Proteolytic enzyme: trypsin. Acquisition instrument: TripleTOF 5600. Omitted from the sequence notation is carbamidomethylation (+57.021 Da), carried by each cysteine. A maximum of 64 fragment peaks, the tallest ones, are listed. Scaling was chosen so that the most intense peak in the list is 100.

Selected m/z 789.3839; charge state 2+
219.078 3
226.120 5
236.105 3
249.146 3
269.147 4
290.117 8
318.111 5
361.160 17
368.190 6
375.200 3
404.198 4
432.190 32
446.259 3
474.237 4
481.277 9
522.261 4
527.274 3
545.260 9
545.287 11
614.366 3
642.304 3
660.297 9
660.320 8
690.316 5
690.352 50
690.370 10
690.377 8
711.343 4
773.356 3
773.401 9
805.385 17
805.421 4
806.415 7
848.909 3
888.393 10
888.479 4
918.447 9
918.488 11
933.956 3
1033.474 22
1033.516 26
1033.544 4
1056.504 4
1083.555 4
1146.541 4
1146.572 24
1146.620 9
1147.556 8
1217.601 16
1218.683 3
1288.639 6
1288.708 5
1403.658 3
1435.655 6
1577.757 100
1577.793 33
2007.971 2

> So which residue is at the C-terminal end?
R, arginine.

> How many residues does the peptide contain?
Peptide length = 15 residues.

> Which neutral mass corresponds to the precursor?
Neutral mass: 1576.753 Da; formula: (m/z − 1.00728) × 2.

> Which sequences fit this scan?
1. AAM(ox)AALDIDPAFAER: confident, 99%

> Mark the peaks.
y3 375.200
y4 522.261
y6 690.352
y7 805.385
y10 1146.572
y11 1217.601
y12 1288.639
b3 290.117
b4 361.160
b5 432.190
b7 660.297
b8 773.401
b11 1056.504
b14 1403.658
b3-CH4SO 226.120
b5-CH4SO 368.190
b6-CH4SO 481.277
b6-H2O 527.274
b7-H2O 642.304
a5 404.198
p 1577.757

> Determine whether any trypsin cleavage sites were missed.
None present.

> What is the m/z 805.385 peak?
The ion at m/z 805.385 is y7, corresponding to the last 7 residues (DPAFAER), charge 1+.

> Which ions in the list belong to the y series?
y3, y4, y6, y7, y10, y11 and y12.